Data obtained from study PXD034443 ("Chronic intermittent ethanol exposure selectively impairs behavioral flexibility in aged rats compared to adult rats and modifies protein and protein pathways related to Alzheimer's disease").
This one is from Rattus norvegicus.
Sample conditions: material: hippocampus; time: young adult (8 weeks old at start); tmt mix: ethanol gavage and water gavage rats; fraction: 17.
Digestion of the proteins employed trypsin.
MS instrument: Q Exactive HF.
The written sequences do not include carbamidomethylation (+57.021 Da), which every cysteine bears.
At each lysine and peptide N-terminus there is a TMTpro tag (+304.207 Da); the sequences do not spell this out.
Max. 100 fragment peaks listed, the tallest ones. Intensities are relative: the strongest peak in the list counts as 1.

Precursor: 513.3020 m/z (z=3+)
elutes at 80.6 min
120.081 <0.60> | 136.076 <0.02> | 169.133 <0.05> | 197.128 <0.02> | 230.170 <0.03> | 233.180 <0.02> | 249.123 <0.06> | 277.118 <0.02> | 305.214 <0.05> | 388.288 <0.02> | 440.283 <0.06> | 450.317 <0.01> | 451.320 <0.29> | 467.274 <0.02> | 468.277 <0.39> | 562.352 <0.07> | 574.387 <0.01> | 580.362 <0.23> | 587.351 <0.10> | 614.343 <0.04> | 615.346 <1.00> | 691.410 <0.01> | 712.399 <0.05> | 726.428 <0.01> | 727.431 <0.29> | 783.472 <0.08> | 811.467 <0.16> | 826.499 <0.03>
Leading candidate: YFPVFEK
Assignment confidence: near certain
Modified residues: only the fixed ones
Calculated monoisotopic mass: 1536.8837 Da
Precursor mass error: +0.3 ppm
Matched intensity: 95%
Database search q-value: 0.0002
Order taken from the database: none
Ions assigned:
120.081	imm. F
136.076	imm. Y
169.133	internal PV-CO
197.128	internal PV
249.123	internal FE-CO
277.118	internal FE
305.214	tag ion
440.283	a1
451.320	y1
468.277	b1
562.352	y2-H2O
580.362	y2
587.351	a2
615.346	b2
712.399	b3
727.431	y3
783.472	a4
811.467	b4
826.499	y4